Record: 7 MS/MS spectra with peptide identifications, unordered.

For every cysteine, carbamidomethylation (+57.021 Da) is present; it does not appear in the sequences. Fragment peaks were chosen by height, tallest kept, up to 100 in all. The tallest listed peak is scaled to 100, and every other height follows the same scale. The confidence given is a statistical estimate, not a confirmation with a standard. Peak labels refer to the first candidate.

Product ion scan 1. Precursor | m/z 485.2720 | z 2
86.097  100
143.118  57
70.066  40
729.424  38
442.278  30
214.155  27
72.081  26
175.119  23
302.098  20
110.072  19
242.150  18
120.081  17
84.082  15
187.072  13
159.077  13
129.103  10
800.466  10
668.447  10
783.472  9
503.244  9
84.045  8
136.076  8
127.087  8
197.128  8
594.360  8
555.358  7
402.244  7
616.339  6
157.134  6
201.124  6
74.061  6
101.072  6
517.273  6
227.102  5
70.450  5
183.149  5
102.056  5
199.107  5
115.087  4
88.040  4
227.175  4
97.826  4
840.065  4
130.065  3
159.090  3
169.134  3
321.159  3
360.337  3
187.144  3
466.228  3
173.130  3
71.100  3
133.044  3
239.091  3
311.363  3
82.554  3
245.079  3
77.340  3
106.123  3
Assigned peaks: 175.119 (y1 +R); 442.278 (y4 +PAV); 555.358 (y5 +L); 668.447 (y6 +L); 783.472 (y7 +D); 187.072 (b2 +DA); 302.098 (b3 +D); 88.040 (a1); 159.077 (a2); 227.175 (internal LL); 70.066 (Imm-P); 72.081 (Imm-V); 86.097 (Imm-L/I)
Peptide call: DADLLPAVR - 0.99
Calculated monoisotopic mass: 968.5291 Da; Precursor error: +0.4 ppm

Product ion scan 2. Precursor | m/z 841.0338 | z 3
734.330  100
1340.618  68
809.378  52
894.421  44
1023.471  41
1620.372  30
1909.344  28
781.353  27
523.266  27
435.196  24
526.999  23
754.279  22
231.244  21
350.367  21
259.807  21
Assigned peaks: 523.266 (y4); 781.353 (y6 +EE); 1023.471 (y8 +EI); 1340.618 (y11 +PGY); 809.378 (b7)
Peptide call: LHICGNNPDCPGYEIEEGQYR - 0.90
Calculated monoisotopic mass: 2520.0798 Da; Precursor error: -0.1 ppm

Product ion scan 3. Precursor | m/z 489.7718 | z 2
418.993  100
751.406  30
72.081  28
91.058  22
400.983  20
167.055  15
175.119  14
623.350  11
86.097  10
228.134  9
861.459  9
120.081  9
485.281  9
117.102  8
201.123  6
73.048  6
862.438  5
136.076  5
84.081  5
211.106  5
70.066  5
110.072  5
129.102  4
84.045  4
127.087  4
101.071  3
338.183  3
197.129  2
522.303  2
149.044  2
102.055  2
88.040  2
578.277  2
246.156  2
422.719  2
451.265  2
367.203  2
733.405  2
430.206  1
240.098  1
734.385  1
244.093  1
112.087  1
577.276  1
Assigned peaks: 175.119 (y1 +R); 338.183 (y2 +Y); 451.265 (y3 +L); 522.303 (y4 +A); 623.350 (y5 +T); 751.406 (y6 +Q); 228.134 (b2 +VQ); 733.405 (y6-H2O); 734.385 (y6-NH3); 367.203 (y6-H2O++); 861.459 (y7-H2O); 862.438 (y7-NH3); 211.106 (b2-NH3); 72.081 (Imm-V); 84.045 (Imm-Q-NH3); 86.097 (Imm-L/I); 101.071 (Imm-Q); 112.087 (Imm-R-NH3); 136.076 (Imm-Y)
Peptide call: VQQTALYR - 0.99
Calculated monoisotopic mass: 977.5294 Da; Precursor error: -0.4 ppm

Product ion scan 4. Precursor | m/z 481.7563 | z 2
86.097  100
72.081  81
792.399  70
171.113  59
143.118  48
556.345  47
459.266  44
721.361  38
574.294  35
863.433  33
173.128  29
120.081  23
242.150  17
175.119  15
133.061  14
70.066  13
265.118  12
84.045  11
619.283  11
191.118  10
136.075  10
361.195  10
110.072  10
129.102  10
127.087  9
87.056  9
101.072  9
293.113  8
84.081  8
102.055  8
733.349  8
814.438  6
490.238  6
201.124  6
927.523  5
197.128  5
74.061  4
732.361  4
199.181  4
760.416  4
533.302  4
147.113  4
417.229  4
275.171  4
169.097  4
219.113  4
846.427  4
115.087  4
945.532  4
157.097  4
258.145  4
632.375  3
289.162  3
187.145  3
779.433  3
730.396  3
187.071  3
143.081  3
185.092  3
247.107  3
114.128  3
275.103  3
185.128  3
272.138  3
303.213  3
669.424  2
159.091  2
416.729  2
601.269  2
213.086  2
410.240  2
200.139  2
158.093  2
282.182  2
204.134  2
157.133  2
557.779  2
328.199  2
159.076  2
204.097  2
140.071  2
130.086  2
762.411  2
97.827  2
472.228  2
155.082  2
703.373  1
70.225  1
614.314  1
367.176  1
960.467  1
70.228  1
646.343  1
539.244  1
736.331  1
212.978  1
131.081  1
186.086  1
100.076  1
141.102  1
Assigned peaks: 175.119 (y1 +R); 289.162 (y2 +N); 459.266 (y4 +GL); 574.294 (y5 +D); 721.361 (y6 +F); 792.399 (y7 +A); 863.433 (y8 +A); 171.113 (b2 +VA); 242.150 (b3 +A); 158.093 (y1-NH3); 272.138 (y2-NH3); 143.118 (a2); 115.087 (internal AA-CO); 143.081 (internal AA); 191.118 (internal AF-CO); 219.113 (internal AF); 72.081 (Imm-V); 86.097 (Imm-L/I); 87.056 (Imm-N); 120.081 (Imm-F)
Peptide call: VAAFDGLNR - 0.99
Calculated monoisotopic mass: 961.4981 Da; Precursor error: -0.1 ppm

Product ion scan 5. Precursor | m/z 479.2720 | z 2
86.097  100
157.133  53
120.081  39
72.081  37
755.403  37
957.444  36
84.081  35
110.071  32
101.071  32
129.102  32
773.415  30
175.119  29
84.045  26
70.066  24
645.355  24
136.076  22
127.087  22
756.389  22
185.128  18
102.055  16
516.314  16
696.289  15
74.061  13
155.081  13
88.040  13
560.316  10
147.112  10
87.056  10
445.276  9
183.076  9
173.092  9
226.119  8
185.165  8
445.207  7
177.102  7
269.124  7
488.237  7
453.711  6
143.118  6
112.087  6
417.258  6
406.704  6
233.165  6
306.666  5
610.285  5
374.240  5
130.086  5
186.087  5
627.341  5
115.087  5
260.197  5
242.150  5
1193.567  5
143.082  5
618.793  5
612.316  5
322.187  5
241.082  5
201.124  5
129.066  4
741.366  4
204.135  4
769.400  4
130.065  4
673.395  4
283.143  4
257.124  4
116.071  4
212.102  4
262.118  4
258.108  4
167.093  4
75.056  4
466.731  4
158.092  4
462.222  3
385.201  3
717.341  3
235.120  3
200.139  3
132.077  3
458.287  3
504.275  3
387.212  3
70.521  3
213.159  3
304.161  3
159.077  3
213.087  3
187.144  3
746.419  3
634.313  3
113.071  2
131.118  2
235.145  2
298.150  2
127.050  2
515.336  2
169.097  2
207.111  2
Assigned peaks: 147.112 (y1 +K); 260.197 (y2 +L); 374.240 (y3 +N); 445.276 (y4 +A); 516.314 (y5 +A); 645.355 (y6 +E); 773.415 (y7 +Q); 387.212 (y7++); 185.128 (b2 +AL); 129.102 (y1-H2O); 130.086 (y1-NH3); 627.341 (y6-H2O); 755.403 (y7-H2O); 756.389 (y7-NH3); 157.133 (a2); 257.124 (internal AAN); 84.045 (Imm-E-H2O); 84.081 (Imm-K-NH3); 86.097 (Imm-L/I); 87.056 (Imm-N); 101.071 (Imm-Q); 102.055 (Imm-E)
Peptide call: ALQEAANLK - 0.99
Calculated monoisotopic mass: 956.5291 Da; Precursor error: +0.4 ppm

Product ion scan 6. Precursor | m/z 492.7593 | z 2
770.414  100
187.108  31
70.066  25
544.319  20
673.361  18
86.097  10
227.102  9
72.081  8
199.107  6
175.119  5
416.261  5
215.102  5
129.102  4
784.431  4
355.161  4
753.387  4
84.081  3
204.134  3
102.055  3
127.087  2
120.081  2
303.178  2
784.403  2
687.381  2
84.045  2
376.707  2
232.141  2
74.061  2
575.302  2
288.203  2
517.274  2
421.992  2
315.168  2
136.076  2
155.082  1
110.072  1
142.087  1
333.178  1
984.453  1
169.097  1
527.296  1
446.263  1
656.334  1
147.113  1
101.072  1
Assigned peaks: 175.119 (y1 +R); 303.178 (y2 +Q); 416.261 (y3 +I); 544.319 (y4 +Q); 673.361 (y5 +E); 770.414 (y6 +P); 215.102 (b2 +DV); 527.296 (y4-NH3); 656.334 (y5-NH3); 753.387 (y6-NH3); 376.707 (y6-H2O++); 187.108 (a2); 199.107 (internal PE-CO); 227.102 (internal PE); 70.066 (Imm-P); 72.081 (Imm-V); 84.045 (Imm-E-H2O); 86.097 (Imm-L/I); 101.072 (Imm-Q); 102.055 (Imm-E)
Peptide call: DVPEQIQR - 0.90
Calculated monoisotopic mass: 983.5036 Da; Precursor error: +0.4 ppm
Probable second peptide in the scan: EAPGLVADGR, 2+, precursor 492.76. Ions: 232.141 (y2); 355.161 (b4); 517.274 (y5); 687.381 (y7); 784.431 (y8)

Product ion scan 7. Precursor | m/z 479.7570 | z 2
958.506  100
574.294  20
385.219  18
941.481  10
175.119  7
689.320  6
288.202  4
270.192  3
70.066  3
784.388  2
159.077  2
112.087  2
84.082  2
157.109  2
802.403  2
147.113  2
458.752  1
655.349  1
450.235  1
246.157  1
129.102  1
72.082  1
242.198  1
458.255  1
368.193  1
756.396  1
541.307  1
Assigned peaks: 175.119 (y1 +R); 246.157 (y2 +A); 574.294 (y6); 689.320 (y7 +D); 802.403 (y8 +L); 270.192 (b2 +RL); 385.219 (b3 +D); 784.388 (b8); 157.109 (y1-H2O); 368.193 (b3-NH3); 242.198 (a2); 756.396 (a8); 958.506 (precursor); 112.087 (Imm-R-NH3)
Peptide call: RLDAAADAR - 0.99
Calculated monoisotopic mass: 957.4992 Da; Precursor error: +0.3 ppm

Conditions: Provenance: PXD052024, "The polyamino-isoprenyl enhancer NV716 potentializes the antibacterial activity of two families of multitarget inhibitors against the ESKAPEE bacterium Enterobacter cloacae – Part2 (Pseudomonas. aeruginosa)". This one is from Pseudomonas aeruginosa BWHPSA046. Protease: trypsin. Spectra were acquired on Q Exactive Plus. These are deconvoluted peaks, so an ion of higher charge, the precursor included, can appear at its 1+ m/z.